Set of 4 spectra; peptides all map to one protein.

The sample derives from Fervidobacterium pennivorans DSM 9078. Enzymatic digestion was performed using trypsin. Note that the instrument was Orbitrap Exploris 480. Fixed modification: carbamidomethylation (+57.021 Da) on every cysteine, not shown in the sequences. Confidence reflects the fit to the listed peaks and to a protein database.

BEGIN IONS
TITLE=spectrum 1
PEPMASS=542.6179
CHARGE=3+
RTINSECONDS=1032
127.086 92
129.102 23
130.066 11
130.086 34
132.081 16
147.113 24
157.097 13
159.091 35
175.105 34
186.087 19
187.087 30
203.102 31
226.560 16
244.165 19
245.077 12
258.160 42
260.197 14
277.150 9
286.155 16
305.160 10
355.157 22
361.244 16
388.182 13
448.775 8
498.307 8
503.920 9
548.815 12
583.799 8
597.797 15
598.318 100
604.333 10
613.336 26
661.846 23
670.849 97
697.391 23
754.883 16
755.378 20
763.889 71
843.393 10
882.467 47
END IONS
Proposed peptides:
1. VWDEAENRKHTIK (99%)
Labelled peaks:
y1 +K 147.113
y2 +I 260.197
y3 +T 361.244
y4 +H 498.307
y7^2+ +NRK 448.775
y9^2+ +AE 548.815
y10^2+ +E 613.336
y11^2+ +D 670.849
y12^2+ +W 763.889
b2 +VW 286.155
y1-18 129.102
y1-17 130.086
y10-18^2+ 604.333
y11-18^2+ 661.846
y12-18^2+ 754.883
y12-17^2+ 755.378
a2 258.160
int. DE 245.077
Imm-W 159.091

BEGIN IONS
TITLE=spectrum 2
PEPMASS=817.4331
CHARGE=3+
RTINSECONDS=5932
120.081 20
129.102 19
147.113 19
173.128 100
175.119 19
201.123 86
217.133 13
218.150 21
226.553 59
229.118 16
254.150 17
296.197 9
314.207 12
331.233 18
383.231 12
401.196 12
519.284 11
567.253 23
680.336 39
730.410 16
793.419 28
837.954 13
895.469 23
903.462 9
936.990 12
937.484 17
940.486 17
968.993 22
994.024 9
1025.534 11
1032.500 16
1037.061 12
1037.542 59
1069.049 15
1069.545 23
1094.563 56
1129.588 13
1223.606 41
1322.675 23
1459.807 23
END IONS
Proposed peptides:
1. SILSLM[Oxidation]DNTPEEIRYLLDIAK (99%)
Labelled peaks:
y1 +K 147.113
y2 +A 218.150
y3 +I 331.233
y12 1459.807
y12^2+ 730.410
y14^2+ +NT 837.954
y15^2+ +D 895.469
y16^2+ +M[Oxidation] 968.993
y17^2+ +L 1025.534
y18^2+ +S 1069.049
b2 +SI 201.123
b3 +L 314.207
y1-18 129.102
y16-64^2+ 936.990
b3-18 296.197
b4-18 383.231
b17-18^2+ 994.024
a2 173.128
int. LD 229.118
y16-64^2+ isotope 937.484
y18^2+ isotope 1069.545

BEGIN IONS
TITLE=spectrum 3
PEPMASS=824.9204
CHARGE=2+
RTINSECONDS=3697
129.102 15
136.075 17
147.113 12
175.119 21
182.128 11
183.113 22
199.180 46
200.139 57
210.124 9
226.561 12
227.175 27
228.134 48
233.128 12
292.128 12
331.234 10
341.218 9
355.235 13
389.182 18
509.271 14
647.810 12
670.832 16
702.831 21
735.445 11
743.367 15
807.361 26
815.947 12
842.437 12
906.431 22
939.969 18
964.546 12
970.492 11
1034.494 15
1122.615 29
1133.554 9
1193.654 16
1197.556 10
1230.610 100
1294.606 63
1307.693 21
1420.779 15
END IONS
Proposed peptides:
1. LLQPYQVNEELM[Oxidation]R (99%)
Labelled peaks:
y1 +R 175.119
y6 807.361
y7 +V 906.431
y8 +Q 1034.494
y9 +Y 1197.556
y10 +P 1294.606
y10^2+ 647.810
b2 +LL 227.175
b3 +Q 355.235
y6-64 743.367
y7-64 842.437
y8-64 970.492
y9-64 1133.554
y10-64 1230.610
y11-18^2+ 702.831
a2 199.180
int. QPY 389.182
Imm-Y 136.075

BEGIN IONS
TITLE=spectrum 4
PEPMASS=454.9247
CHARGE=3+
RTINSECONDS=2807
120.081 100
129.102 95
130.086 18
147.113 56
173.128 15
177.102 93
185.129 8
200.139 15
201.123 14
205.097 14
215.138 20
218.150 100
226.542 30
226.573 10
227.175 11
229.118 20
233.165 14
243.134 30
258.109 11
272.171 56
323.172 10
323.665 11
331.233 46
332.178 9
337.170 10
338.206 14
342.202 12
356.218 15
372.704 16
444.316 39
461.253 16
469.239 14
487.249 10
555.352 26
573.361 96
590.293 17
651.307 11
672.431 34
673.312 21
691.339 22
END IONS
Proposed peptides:
1. GFKQETVEILAK (99%)
Labelled peaks:
y1 +K 147.113
y2 +A 218.150
y3 +L 331.233
y4 +I 444.316
y5 +E 573.361
y6 +V 672.431
b2 +GF 205.097
b4 +KQ 461.253
b5 +E 590.293
b6 +T 691.339
y1-18 129.102
y1-17 130.086
y2-18 200.139
y2-17 201.123
y5-18 555.352
b6-18^2+ 337.170
a2 177.102
int. LA 185.129
int. EI-28 215.138
int. IL 227.175
int. VE 229.118
int. EI 243.134
int. QE 258.109
int. EIL-18 338.206
int. VEI 342.202
int. EIL 356.218
int. KQET 487.249
Imm-F 120.081

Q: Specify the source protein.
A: Ornithine carbamoyltransferase (argF, H9UC34).

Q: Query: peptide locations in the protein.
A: SILSLMDNTPEEIRYLLDIAK (9-29), GFKQETVEILAK (109-120), LLQPYQVNEELMR (248-260), VWDEAENRKHTIK (293-305).

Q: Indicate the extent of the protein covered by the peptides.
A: 19% coverage, from 59 of 313 residues.